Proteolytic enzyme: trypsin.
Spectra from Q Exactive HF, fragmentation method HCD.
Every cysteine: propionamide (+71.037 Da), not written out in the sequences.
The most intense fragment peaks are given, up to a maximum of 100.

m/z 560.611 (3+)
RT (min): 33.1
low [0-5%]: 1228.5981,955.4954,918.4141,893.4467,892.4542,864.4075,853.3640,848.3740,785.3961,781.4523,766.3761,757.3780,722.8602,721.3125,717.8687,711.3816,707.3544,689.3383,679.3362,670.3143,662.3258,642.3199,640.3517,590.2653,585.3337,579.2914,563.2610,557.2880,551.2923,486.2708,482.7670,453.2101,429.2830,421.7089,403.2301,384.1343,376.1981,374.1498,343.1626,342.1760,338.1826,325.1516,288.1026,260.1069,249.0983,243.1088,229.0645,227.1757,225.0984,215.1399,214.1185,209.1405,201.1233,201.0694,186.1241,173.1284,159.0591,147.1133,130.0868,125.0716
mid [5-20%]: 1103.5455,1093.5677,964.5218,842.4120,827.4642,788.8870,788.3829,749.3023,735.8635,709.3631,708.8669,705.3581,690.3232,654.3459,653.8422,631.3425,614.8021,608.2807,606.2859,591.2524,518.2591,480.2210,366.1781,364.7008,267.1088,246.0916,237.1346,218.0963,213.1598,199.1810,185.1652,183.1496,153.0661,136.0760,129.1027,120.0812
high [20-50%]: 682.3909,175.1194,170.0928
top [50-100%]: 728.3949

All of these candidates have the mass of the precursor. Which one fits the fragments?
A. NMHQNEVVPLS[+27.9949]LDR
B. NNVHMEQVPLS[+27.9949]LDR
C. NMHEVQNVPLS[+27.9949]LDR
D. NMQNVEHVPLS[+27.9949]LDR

D, that is, NMQNVEHVPLS[+27.9949]LDR. Matched b and y ions stand at 10 for A, 8 for B, 10 for C and 15 for D.

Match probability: 90%
Annotation: 728.3949: y6, 175.1194: y1, 218.0963: a2, 827.4642: y7, 364.7008: y6++, 709.3631: y12-NH3++, 964.5218: y8, 518.2591: y4, 1093.5677: y9, 631.3425: y5, 366.1781: int. VEH, 246.0916: b2, 708.8669: y12-H2O++, 480.2210: int. NVEH, 654.3459: y11++ isotope, 653.8422: y11++, 374.1498: b3, 229.0645: b2-NH3, 717.8687: y12++, 482.7670: y8++, 325.1516: int. NVE-H2O, 853.3640: b7, 403.2301: y3, 342.1760: int. QNV, 343.1626: int. NVE